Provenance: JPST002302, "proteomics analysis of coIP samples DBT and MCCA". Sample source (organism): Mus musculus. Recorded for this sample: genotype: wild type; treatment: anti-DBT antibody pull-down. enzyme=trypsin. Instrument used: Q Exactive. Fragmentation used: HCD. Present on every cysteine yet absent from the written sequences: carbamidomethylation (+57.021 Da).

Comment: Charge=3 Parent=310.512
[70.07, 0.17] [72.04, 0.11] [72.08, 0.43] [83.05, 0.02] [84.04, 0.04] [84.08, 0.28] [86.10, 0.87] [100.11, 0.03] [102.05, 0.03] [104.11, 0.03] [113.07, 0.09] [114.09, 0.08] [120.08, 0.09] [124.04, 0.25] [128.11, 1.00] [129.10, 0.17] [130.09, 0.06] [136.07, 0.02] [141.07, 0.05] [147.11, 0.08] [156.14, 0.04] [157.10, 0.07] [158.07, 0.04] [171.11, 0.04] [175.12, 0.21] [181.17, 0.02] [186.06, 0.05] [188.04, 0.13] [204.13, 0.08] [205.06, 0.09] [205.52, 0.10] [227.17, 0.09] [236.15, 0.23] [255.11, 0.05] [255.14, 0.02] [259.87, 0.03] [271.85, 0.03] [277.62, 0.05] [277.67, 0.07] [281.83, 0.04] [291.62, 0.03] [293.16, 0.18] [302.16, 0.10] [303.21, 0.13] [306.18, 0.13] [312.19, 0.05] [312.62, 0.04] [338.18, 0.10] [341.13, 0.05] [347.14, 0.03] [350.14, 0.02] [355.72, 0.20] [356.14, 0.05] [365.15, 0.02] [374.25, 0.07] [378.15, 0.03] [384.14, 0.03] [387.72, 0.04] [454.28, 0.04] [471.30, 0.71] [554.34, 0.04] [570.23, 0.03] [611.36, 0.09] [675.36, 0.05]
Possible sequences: {"(+42.01)-LVGM(+15.99)PAKR": "90%"}
PTMs: acetylation on the N-terminus and oxidation on M4
Molecular formula: C40H72N12O11S
Monoisotopic mass: 928.5164 Da
Cleavages seen: 7 of 7
Source protein: Stress-70 protein, mitochondrial (Hspa9, P38647)
Position in protein: 100-107
Organism: Mus musculus
Precursor neutral mass: 928.514 Da
Marked peaks:
P immonium	70.07
V immonium	72.08
K-NH3 immonium	84.08
L/I immonium	86.10
a1	128.11
int(VG-CO)	129.10
int(VG)	157.10
y1	175.12
int(GM(+15.99))	205.06
a2	227.17
y4++	236.15
y2	303.21
y6-CH4SO++	306.18
b3	312.19
y6++	338.18
y7-CH4SO++	355.72
y3	374.25
y7++	387.72
y4-NH3	454.28
y4	471.30
y5-CH4SO	554.34
y6-CH4SO	611.36
y6	675.36